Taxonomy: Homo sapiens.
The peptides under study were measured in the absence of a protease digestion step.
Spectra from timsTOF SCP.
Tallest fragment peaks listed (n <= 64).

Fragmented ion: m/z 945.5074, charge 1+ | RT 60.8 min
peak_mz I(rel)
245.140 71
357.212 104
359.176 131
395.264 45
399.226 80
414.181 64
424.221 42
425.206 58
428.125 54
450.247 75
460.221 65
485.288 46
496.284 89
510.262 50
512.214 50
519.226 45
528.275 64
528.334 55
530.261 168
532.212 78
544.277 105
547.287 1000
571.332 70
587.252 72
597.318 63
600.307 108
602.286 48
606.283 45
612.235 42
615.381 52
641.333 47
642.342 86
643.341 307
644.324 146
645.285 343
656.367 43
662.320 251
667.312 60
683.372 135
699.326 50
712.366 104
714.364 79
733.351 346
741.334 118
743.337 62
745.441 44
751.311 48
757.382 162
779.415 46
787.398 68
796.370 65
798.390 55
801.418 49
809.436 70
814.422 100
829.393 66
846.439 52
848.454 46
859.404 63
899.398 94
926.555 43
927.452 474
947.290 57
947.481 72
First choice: VLADPFNGI
Probability correct: 99%
Next best: -
Elemental formula: C44H68N10O13
Calculated monoisotopic mass: 944.4967 Da
Precursor error: +3.6 ppm
Share of listed intensity explained: 49%
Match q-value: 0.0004
From protein: Major facilitator superfamily domain-containing protein 6 (MFSD6, Q6ZSS7)
Residues: 21-29
Protein's organism: Homo sapiens
Precursor neutral mass: 944.500 Da
Order taken from the database: none
Assigned peaks:
ion	m/z
y4	450.25
y5	547.29
y6	662.32
y7	733.35
y8	846.44
b4	399.23
b5	496.28
b6	643.34
b7	757.38
b8	814.42
y5-NH3	530.26
y6-H2O	644.32
y6-NH3	645.29
y8-NH3	829.39
b8-H2O	796.37
internal PFN	359.18